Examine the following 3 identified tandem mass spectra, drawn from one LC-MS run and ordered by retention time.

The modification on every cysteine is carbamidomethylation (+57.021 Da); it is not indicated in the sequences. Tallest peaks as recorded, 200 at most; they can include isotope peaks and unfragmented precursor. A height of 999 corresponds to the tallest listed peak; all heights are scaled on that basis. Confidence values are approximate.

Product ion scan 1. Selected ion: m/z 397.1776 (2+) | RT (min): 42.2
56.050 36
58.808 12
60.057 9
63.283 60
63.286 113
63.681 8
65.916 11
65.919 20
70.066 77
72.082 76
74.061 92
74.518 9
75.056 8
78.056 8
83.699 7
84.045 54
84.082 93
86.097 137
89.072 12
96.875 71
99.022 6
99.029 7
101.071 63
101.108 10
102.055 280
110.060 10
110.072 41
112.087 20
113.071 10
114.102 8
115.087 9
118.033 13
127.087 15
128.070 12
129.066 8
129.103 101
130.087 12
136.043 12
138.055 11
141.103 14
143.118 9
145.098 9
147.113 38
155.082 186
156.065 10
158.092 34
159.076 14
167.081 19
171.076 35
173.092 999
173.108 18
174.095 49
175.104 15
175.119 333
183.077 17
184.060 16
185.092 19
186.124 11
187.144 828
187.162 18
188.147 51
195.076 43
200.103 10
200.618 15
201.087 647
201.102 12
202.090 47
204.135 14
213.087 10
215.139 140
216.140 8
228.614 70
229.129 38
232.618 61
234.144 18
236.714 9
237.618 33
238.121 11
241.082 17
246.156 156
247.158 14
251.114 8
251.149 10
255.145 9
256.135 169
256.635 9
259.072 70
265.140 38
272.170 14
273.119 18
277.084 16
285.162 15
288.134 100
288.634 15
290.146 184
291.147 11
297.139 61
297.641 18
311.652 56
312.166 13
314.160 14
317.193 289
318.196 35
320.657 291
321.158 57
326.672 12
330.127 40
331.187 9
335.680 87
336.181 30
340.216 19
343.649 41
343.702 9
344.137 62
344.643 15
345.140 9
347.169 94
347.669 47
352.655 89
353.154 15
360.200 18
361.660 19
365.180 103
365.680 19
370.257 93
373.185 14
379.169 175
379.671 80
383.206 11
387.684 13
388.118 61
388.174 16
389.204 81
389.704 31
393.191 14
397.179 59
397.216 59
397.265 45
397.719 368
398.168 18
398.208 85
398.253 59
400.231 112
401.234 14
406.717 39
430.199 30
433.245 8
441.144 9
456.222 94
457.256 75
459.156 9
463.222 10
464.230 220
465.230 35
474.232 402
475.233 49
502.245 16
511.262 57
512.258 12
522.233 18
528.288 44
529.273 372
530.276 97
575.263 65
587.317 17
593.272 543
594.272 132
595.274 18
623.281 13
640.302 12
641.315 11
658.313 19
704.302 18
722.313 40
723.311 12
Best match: AEEM[Oxidation]AAR, probability 0.90
Bond coverage: 6 of 6 | Residues the ladder does not order: none
Peaks accounted for: 84.045 -> immonium E-H2O, 102.055 -> immonium E, 112.087 -> immonium R-NH3, 158.092 -> y1-NH3, 173.092 -> a2, 174.095 -> a2 iso1, 175.119 -> y1, 183.077 -> b2-H2O, 200.618 -> y4-CH4SO++, 201.087 -> b2, 202.090 -> b2 iso1, 229.129 -> y2-NH3, 232.618 -> y4++, 246.156 -> y2, 247.158 -> y2 iso1, 265.140 -> y5-CH4SO++, 288.134 -> y5-H2O++, 288.634 -> y5-H2O++ iso1, 297.139 -> y5++, 297.641 -> y5++ iso1, 317.193 -> y3, 318.196 -> y3 iso1, 330.127 -> b3, 352.655 -> y6-H2O++, 353.154 -> y6-H2O++ iso1, 361.660 -> y6++, 365.180 -> prec-CH4SO++, 365.680 -> prec-CH4SO++ iso1, 388.174 -> prec-H2O++, 397.179 -> prec++, 400.231 -> y4-CH4SO, 401.234 -> y4-CH4SO iso1, 459.156 -> b4-H2O, 464.230 -> y4, 465.230 -> y4 iso1, 529.273 -> y5-CH4SO, 530.276 -> y5-CH4SO iso1, 575.263 -> y5-H2O, 593.272 -> y5, 594.272 -> y5 iso1, 595.274 -> y5 iso2, 658.313 -> y6-CH4SO, 704.302 -> y6-H2O, 722.313 -> y6, 723.311 -> y6 iso1

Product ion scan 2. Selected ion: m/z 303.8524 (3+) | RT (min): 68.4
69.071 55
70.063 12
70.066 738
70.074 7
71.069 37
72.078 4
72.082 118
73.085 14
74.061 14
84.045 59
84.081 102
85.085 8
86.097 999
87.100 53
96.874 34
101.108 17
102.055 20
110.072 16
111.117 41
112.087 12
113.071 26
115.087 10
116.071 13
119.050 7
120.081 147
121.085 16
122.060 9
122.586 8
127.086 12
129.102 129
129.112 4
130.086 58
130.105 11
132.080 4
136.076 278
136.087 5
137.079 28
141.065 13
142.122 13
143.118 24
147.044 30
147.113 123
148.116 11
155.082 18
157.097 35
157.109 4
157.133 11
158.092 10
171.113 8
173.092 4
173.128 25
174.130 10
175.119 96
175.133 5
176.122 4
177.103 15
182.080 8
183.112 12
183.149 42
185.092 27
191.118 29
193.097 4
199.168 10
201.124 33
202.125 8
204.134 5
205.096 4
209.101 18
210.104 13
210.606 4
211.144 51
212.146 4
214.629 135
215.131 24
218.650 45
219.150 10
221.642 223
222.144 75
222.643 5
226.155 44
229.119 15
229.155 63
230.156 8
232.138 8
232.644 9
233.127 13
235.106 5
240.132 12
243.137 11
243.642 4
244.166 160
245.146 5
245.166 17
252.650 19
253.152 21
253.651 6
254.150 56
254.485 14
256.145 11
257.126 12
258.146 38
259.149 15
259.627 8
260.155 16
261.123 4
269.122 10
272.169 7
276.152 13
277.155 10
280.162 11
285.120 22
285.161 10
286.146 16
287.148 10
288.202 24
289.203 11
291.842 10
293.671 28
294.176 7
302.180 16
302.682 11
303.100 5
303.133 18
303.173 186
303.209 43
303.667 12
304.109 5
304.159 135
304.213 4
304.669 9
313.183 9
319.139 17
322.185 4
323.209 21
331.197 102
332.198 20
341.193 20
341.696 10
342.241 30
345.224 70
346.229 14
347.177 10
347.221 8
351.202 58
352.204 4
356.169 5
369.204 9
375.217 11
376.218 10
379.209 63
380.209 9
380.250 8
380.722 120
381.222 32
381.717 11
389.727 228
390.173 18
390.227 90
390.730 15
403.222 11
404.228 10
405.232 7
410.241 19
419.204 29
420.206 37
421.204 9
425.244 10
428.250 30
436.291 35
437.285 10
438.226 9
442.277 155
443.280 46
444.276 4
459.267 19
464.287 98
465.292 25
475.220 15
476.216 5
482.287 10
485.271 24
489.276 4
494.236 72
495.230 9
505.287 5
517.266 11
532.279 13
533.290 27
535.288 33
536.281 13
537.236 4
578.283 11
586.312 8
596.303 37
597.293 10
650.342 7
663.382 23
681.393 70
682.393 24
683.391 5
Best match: IPLTGPSPK, probability 0.99
Bond coverage: 6 of 8 | Residues the ladder does not order: I1-P2, L3-T4
Peaks accounted for: 70.066 -> immonium P, 71.069 -> immonium P iso1, 74.061 -> y1++, 84.081 -> immonium K-NH3, 85.085 -> immonium K-NH3 iso1, 86.097 -> immonium L/I, 87.100 -> immonium L/I iso1, 101.108 -> immonium K, 122.586 -> y2++, 127.086 -> internal GP-CO, 129.102 -> y1-H2O, 130.086 -> y1-NH3, 130.105 -> y1-H2O iso1, 147.113 -> y1, 148.116 -> y1 iso1, 155.082 -> internal GP, 157.097 -> y3-H2O++, 183.149 -> a2, 185.092 -> internal PS, 211.144 -> b2, 212.146 -> b2 iso1, 214.629 -> y4++, 215.131 -> y4++ iso1, 226.155 -> y2-H2O, 243.137 -> y5++, 243.642 -> y5++ iso1, 244.166 -> y2, 245.166 -> y2 iso1, 313.183 -> y3-H2O, 331.197 -> y3, 332.198 -> y3 iso1, 389.727 -> y8-H2O++, 390.227 -> y8-H2O++ iso1, 390.730 -> y8-H2O++ iso2, 410.241 -> y4-H2O, 428.250 -> y4, 464.287 -> b5-H2O, 465.292 -> b5-H2O iso1, 485.271 -> y5, 681.393 -> y7-H2O, 682.393 -> y7-H2O iso1, 683.391 -> y7-H2O iso2

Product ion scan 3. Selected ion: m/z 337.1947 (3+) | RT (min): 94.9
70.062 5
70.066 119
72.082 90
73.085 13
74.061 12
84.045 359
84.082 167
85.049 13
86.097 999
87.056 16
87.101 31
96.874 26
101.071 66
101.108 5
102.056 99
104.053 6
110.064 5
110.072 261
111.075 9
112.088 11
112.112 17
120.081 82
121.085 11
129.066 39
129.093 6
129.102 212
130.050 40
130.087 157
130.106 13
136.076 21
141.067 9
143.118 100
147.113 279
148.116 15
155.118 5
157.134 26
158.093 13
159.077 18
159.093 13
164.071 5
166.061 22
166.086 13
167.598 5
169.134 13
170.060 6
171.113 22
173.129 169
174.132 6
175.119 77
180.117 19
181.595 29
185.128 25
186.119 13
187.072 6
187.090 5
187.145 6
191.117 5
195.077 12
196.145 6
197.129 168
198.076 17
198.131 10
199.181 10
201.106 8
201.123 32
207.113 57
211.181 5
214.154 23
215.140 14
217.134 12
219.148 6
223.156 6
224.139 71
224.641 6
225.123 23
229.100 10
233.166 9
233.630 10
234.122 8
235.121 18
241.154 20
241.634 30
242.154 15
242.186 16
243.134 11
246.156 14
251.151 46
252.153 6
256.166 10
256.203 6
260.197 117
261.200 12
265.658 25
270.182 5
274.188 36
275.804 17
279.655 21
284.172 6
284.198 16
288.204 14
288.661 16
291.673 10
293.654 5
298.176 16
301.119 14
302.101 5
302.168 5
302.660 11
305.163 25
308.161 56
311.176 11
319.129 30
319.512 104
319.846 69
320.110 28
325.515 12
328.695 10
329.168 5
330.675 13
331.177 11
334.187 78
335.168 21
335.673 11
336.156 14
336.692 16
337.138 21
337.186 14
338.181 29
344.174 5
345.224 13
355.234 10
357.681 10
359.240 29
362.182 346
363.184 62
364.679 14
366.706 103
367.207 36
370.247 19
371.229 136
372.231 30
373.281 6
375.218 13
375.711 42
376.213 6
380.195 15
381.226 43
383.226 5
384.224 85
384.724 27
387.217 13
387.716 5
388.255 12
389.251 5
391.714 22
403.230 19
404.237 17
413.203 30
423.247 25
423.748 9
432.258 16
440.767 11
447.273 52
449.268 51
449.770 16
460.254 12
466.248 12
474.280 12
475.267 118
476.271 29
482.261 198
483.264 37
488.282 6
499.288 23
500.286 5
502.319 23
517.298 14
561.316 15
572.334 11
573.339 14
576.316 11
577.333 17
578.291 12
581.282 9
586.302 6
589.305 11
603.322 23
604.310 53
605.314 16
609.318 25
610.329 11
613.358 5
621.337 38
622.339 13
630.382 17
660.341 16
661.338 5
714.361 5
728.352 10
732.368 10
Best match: EIHLEQLK, probability 0.99
Bond coverage: 7 of 7 | Residues the ladder does not order: none
Peaks accounted for: 74.061 -> y1++, 84.045 -> immonium E-H2O, 84.082 -> immonium K-NH3, 85.049 -> immonium E-H2O iso1, 86.097 -> immonium L/I, 87.101 -> immonium L/I iso1, 101.071 -> immonium Q, 101.108 -> immonium K, 102.056 -> a1, 110.072 -> immonium H, 111.075 -> immonium H iso1, 129.102 -> y1-H2O, 130.087 -> y1-NH3, 130.106 -> y1-H2O iso1, 147.113 -> y1, 148.116 -> y1 iso1, 181.595 -> b3-H2O++, 186.119 -> y3-NH3++, 215.140 -> a2, 223.156 -> internal IH-CO, 225.123 -> b2-H2O, 242.186 -> y2-H2O, 243.134 -> b2, 251.151 -> internal IH, 252.153 -> internal IH iso1, 260.197 -> y2, 261.200 -> y2 iso1, 302.660 -> b5-H2O++, 362.182 -> b3-H2O, 363.184 -> b3-H2O iso1, 370.247 -> y3-H2O, 371.229 -> y3-NH3, 372.231 -> y3-NH3 iso1, 375.218 -> y6-H2O++, 375.711 -> y6-NH3++, 376.213 -> y6-NH3++ iso1, 380.195 -> b3, 384.224 -> y6++, 384.724 -> y6++ iso1, 388.255 -> y3, 432.258 -> y7-NH3++, 440.767 -> y7++, 475.267 -> b4-H2O, 476.271 -> b4-H2O iso1, 499.288 -> y4-H2O, 517.298 -> y4, 604.310 -> b5-H2O, 605.314 -> b5-H2O iso1, 613.358 -> y5-NH3, 630.382 -> y5, 732.368 -> b6-H2O

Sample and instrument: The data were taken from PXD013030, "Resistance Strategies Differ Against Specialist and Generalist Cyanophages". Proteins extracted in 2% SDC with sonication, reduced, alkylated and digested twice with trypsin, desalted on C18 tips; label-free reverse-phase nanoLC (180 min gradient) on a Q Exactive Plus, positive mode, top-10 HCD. The protein sample was treated with trypsin for digestion. Note that fragmentation was by HCD.